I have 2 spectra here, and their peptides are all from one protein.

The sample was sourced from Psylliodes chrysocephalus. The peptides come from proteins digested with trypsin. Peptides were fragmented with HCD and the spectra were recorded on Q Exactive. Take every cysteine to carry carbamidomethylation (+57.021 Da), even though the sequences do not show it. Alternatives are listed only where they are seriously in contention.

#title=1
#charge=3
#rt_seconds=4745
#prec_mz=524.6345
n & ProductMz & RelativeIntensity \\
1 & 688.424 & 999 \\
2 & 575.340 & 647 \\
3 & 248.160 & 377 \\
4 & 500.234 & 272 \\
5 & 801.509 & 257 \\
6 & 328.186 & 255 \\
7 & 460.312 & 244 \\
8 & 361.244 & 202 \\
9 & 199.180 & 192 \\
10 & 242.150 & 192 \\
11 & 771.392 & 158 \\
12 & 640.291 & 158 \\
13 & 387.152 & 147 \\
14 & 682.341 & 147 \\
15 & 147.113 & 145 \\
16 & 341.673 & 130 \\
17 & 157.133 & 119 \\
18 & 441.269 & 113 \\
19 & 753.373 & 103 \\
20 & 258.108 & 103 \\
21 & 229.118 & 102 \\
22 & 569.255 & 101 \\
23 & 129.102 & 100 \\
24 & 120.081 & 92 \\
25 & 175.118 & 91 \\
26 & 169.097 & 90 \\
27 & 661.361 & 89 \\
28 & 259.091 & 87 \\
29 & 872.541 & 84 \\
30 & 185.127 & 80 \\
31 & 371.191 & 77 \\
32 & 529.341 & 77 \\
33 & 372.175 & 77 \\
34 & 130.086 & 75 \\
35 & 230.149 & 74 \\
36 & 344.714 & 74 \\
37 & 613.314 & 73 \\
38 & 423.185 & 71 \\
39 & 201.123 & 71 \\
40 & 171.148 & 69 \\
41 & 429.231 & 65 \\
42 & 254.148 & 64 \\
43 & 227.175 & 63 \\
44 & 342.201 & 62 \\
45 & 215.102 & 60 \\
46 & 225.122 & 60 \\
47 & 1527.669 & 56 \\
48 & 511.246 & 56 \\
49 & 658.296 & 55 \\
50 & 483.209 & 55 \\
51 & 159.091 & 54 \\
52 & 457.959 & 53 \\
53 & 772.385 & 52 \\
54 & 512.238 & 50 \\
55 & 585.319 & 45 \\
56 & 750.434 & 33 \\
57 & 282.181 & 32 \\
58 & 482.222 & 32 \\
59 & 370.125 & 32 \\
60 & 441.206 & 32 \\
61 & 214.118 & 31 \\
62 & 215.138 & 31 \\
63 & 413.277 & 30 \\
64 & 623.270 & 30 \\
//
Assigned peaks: {"129.102": "y1-H2O", "130.086": "y1-NH3", "147.113": "y1", "157.133": "int(AI-CO)", "185.127": "int(AI)", "199.180": "int(II-CO)", "201.123": "int(LS)", "215.102": "int(DV)", "215.138": "int(IT)", "225.122": "b2-NH3", "227.175": "int(II)", "229.118": "int(ID)", "230.149": "y2-H2O", "242.150": "b2", "248.160": "y2", "258.108": "int(QE)", "259.091": "int(EE)", "328.186": "int(IDV)", "342.201": "int(IID)", "344.714": "y6++", "361.244": "y3", "371.191": "b3", "372.175": "int(EEL)", "387.152": "int(QEE)", "429.231": "int(DVIT)", "441.269": "int(IIDV)", "460.312": "y4", "482.222": "b4-H2O", "483.209": "b4-NH3", "500.234": "b4", "575.340": "y5", "585.319": "a5", "613.314": "b5", "682.341": "b6-H2O", "688.424": "y6", "753.373": "b7-H2O", "771.392": "b7", "801.509": "y7", "872.541": "y8"}
Sequence: IQEELSAIIDVITK
Posterior probability: 0.99

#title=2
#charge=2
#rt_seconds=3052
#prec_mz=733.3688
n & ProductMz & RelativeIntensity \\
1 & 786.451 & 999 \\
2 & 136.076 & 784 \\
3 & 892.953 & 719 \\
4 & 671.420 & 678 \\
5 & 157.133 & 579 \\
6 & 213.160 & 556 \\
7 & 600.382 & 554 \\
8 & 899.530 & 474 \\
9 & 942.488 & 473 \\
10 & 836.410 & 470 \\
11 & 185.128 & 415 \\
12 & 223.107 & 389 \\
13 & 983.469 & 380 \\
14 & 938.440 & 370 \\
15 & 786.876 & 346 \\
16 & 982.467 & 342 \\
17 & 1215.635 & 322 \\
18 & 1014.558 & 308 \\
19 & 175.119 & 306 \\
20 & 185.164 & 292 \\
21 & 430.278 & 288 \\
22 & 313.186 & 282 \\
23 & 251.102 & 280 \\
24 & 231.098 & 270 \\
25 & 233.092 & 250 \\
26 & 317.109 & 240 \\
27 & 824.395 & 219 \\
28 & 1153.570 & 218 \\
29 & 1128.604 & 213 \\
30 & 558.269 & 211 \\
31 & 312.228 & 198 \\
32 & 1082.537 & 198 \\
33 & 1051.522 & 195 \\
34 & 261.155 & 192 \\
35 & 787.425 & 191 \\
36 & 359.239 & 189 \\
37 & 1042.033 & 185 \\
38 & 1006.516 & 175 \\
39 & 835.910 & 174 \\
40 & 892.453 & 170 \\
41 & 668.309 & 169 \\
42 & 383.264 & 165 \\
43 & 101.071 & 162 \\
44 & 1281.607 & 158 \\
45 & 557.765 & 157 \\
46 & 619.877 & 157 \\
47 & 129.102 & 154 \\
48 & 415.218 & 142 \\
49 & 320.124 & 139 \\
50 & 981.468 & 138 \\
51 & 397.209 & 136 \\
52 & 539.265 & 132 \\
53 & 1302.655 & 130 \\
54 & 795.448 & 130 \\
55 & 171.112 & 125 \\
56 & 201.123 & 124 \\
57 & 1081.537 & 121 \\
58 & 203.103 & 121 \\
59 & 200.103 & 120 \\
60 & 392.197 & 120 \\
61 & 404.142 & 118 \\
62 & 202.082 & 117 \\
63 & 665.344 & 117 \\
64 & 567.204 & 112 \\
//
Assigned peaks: {"136.076": "immonium Y", "175.119": "y1", "223.107": "a2", "233.092": "b2-H2O", "251.102": "b2", "313.186": "int(AGLA)", "317.109": "int(SND)", "320.124": "b3-H2O", "359.239": "y3", "404.142": "int(SSND)", "430.278": "y4", "567.204": "b5", "600.382": "y6", "671.420": "y7", "786.451": "y8", "899.530": "y9", "1014.558": "y10", "1128.604": "y11", "1215.635": "y12", "1302.655": "y13"}
Sequence: YSSNDLDAGLAALR
Posterior probability: 0.99

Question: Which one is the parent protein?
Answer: N-acetylneuraminate lyase (PSYICH_LOCUS182, A0A9P0CFJ9).

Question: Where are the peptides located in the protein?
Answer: YSSNDLDAGLAALR (171-184), IQEELSAIIDVITK (241-254).

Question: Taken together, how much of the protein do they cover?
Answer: In residues: 28 of 302, or 9%.